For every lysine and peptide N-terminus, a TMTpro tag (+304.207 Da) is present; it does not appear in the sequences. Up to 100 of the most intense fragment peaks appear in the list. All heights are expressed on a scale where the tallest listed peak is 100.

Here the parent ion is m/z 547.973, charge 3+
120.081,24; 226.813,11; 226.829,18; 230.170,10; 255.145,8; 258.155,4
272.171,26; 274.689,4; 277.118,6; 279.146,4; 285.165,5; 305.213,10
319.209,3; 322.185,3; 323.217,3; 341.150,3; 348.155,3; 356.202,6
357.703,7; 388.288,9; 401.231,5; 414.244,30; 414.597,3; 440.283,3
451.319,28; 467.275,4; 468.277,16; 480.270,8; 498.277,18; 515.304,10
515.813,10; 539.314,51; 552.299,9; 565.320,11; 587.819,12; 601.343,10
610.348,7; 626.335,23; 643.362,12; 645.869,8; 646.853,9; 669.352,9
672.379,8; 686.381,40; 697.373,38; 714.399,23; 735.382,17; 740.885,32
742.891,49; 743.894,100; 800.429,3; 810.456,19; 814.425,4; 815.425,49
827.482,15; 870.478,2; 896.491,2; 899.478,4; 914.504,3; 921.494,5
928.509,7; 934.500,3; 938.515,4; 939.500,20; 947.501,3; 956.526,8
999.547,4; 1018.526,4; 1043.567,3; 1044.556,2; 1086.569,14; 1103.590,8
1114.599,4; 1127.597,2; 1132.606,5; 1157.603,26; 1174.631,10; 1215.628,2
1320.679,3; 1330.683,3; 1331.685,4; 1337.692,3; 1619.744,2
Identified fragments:
| m/z | ion |
|---|---|
| 120.081 | immonium F |
| 255.145 | y2-NH3 |
| 258.155 | y4^2 |
| 272.171 | y2 |
| 277.118 | int. FE |
| 305.213 | intact tag |
| 322.185 | y5^2 |
| 348.155 | int. AFE |
| 357.703 | y6^2 |
| 414.244 | y7^2 |
| 440.283 | a1 |
| 468.277 | b1 |
| 498.277 | y4-NH3 |
| 515.304 | y4 |
| 539.314 | b2 |
| 552.299 | y9^2 |
| 587.819 | y10^2 |
| 626.335 | y5-NH3 |
| 643.362 | y5 |
| 686.381 | b3 |
| 697.373 | y6-NH3 |
| 714.399 | y6 |
| 810.456 | y7-NH3 |
| 815.425 | b4 |
| 827.482 | y7 |
| 928.509 | b5 |
| 938.515 | y8-H2O |
| 939.500 | y8-NH3 |
| 956.526 | y8 |
| 999.547 | b6 |
| 1086.569 | y9-NH3 |
| 1103.590 | y9 |
| 1127.597 | b7 |
| 1157.603 | y10-NH3 |
| 1174.631 | y10 |
ID: YAFELAQSRPR
Reliability: 99%
Mods: only the fixed ones | Elemental formula: C68[13C]7H117N19[15N]2O20 | Calculated mass: 1640.8959 Da | Matched intensity: 55% | Residues whose order the peaks leave open: S8-R9, P10-R11

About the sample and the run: Enzymatic digestion was performed using trypsin. Mass spectrometer: Orbitrap Fusion Lumos.